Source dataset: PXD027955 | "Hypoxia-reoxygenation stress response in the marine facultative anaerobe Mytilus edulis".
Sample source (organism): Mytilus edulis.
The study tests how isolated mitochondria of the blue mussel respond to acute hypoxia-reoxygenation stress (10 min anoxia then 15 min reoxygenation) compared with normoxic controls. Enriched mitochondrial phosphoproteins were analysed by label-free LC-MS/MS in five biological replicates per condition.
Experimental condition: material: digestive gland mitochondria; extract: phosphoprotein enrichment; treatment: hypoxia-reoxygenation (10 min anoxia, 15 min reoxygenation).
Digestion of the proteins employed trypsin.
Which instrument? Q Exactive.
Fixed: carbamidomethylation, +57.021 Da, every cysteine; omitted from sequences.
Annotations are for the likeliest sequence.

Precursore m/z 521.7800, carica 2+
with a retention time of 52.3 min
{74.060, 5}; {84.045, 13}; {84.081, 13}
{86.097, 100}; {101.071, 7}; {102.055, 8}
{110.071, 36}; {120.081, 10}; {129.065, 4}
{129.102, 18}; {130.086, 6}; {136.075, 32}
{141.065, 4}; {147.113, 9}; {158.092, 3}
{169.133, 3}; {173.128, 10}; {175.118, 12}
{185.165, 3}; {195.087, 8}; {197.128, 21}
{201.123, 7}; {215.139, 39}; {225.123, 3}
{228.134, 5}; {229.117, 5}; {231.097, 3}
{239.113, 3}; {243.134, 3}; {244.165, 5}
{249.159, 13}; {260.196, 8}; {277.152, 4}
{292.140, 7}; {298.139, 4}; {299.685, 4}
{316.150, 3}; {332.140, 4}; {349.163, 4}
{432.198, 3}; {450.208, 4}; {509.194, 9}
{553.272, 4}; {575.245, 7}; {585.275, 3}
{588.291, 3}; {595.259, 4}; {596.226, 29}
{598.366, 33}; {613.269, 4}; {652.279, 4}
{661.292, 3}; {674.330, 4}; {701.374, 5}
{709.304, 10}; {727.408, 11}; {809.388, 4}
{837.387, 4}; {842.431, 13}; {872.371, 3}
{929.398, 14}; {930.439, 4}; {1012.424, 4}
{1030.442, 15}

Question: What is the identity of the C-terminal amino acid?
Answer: Arginine (R).

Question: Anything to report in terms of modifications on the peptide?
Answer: None.

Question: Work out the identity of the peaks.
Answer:
175.118  y1+
598.366  y5+
299.685  y5++
727.408  y6+
842.431  y7+
201.123  b2+
316.150  b3+
158.092  y1-NH3+
298.139  b3-H2O+
173.128  a2+
84.045  imm(E-H2O)
86.097  imm(L/I)
102.055  imm(E)

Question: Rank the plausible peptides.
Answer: LSDEPVNLR
Posterior probability: 98%